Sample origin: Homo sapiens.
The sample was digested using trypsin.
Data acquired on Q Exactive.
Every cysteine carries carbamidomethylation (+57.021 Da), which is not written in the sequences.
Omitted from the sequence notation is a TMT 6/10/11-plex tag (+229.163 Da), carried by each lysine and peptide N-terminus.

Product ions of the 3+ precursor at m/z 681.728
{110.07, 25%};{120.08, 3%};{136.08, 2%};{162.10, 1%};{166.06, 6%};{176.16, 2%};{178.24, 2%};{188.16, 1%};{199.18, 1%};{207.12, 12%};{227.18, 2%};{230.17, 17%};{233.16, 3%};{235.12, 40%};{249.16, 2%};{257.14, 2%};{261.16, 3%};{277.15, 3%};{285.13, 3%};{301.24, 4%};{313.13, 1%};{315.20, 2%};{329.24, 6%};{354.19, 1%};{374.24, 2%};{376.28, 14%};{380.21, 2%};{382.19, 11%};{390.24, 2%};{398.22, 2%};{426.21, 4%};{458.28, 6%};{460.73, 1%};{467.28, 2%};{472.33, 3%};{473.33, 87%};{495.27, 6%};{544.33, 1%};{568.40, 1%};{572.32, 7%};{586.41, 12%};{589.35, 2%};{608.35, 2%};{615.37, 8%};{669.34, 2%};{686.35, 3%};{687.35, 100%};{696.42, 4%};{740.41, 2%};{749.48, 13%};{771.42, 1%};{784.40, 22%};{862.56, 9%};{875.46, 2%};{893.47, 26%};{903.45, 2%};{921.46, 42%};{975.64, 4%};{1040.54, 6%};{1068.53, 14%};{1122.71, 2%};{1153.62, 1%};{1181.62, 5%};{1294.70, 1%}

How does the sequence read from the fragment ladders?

The uncharged mass of the precursor at m/z 681.728 (3+) is 2042.162 Da.

The y series goes from the C-terminus, and its starting value is water plus a proton (19.018):
y1 376.28: +357.26 = K(+229.16)
y2 473.33: +97.05 = P
y3 586.41: +113.08 = L/I
y4 749.48: +163.07 = Y
y5 862.56: +113.08 = L/I
y6 975.64: +113.08 = L/I
y7 1122.71: +147.07 = F
Last y ion to MH+: 920.46 = an unassigned stretch

b series (read from the N-terminus; start 1.007, a proton):
b1 329.24: +328.23 = V with the terminal +229.16
b2 458.28: +129.04 = E
b3 572.32: +114.04 = N
b4 687.35: +115.03 = D
b5 784.40: +97.05 = P
b6 921.46: +137.06 = H
b7 1068.53: +147.07 = F
b8 1181.62: +113.09 = L/I
b9 1294.70: +113.08 = L/I

For the matched peptide, VENDPHFIIYLPK, the calculated mass is 2042.161 Da. The steps do not tell L from I, so the letters chosen there are not shown by the ladders.

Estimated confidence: 99%
Peak identities:
immonium H	110.07
immonium F	120.08
immonium Y	136.08
internal II-CO	199.18
internal PH-CO	207.12
internal II	227.18
intact tag	230.17
internal FI-CO	233.16
internal PH	235.12
internal IY-CO	249.16
internal HF-CO	257.14
internal FI	261.16
internal IY	277.15
internal HF	285.13
a1	301.24
b1	329.24
internal FII	374.24
y1	376.28
internal PHF	382.19
internal IIY	390.24
internal HFI	398.22
b2	458.28
y2	473.33
internal PHFI	495.27
a3	544.33
y3-H2O	568.40
b3	572.32
y3	586.41
internal PHFII	608.35
b4-H2O	669.34
b4	687.35
y4	749.48
internal PHFIIY	771.42
b5	784.40
y5	862.56
a6	893.47
b6-H2O	903.45
b6	921.46
y6	975.64
a7	1040.54
b7	1068.53
y7	1122.71
a8	1153.62
b8	1181.62
b9	1294.70